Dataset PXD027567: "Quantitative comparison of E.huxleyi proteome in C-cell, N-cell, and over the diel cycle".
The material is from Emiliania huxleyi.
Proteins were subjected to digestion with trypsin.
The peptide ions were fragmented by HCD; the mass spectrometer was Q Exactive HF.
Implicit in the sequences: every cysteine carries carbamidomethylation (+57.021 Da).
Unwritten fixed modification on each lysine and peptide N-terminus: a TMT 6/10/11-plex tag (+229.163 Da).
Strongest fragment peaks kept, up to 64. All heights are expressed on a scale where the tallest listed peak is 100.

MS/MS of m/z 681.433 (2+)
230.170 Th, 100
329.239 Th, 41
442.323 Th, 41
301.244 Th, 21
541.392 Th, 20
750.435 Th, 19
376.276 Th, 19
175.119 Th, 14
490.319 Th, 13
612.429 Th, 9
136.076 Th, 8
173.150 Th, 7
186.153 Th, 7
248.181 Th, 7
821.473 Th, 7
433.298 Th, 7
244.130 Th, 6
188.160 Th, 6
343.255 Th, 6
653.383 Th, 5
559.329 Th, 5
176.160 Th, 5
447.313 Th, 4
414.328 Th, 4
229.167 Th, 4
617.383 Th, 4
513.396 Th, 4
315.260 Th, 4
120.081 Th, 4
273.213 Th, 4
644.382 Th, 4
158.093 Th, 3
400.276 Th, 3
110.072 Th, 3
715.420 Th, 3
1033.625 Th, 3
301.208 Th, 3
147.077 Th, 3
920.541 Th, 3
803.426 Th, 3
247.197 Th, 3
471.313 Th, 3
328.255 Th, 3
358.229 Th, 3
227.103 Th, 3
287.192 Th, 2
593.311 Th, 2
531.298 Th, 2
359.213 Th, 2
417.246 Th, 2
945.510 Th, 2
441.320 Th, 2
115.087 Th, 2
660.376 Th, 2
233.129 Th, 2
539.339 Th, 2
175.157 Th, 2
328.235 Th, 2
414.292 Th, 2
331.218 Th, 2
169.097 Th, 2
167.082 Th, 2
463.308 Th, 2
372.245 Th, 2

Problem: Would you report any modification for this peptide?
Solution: None to report.

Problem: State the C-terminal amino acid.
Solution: Lysine [K].

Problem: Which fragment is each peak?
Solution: 376.276 is y1; 433.298 is y2; 490.319 is y3; 653.383 is y4; 750.435 is y5; 821.473 is y6; 920.541 is y7; 1033.625 is y8; 329.239 is b1; 442.323 is b2; 541.392 is b3; 612.429 is b4; 301.244 is a1; 414.328 is a2; 513.396 is a3; 169.097 is int(AP); 136.076 is imm(Y); 230.170 is tag ion

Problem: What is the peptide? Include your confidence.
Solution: {"VLVAPYGGK": "99%"}

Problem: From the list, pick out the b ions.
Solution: b1, b2, b3 and b4.